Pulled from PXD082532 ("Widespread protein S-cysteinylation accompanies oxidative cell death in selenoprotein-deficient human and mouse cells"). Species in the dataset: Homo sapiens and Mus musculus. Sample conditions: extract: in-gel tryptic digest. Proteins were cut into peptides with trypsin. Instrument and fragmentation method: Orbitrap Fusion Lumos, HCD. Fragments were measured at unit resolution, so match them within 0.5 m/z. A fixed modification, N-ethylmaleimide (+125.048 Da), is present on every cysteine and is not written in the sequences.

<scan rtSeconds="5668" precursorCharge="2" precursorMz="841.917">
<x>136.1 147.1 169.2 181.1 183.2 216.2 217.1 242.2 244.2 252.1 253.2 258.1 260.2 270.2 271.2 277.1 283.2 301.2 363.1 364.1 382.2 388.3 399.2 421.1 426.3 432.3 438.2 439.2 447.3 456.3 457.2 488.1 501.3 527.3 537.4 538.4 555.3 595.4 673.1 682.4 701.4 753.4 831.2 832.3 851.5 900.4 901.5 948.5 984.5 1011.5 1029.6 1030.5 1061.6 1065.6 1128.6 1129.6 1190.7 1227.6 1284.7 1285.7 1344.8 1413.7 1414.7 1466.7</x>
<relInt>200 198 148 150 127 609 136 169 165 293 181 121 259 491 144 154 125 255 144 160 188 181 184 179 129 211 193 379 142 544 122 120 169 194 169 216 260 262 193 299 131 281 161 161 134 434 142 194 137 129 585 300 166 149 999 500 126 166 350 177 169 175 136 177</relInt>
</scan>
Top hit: not identified